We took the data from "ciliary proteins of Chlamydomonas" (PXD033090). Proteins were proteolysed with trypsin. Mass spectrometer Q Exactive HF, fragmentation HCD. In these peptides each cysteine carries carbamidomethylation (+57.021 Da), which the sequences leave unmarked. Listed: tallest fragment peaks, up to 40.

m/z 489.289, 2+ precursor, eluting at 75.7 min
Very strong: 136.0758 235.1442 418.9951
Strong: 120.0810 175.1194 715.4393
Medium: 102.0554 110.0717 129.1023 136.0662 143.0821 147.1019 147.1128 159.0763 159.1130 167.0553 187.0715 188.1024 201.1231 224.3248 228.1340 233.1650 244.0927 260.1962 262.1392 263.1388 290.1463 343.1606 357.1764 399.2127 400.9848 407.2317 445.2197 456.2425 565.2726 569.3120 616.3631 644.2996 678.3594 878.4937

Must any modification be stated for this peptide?
No.

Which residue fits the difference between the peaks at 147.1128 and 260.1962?
Difference 113.0834, in line with leucine or isoleucine (L/I) (residue mass 113.0841).

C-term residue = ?
That is lysine (K).

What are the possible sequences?
* VYVQDLIK	0.99

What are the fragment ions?
129.1023 (y1-H2O), 136.0758 (imm. Y), 147.1128 (y1), 235.1442 (a2), 260.1962 (y2), 263.1388 (b2), 343.1606 (VQD internal), 357.1764 (QDL internal), 456.2425 (VQDL internal), 616.3631 (y5), 715.4393 (y6), 878.4937 (y7)

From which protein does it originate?
Methionine synthase reductase (CHLRE_16g683550v5, A0A2K3CUX5), residues 1698 to 1705.

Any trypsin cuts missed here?
Zero.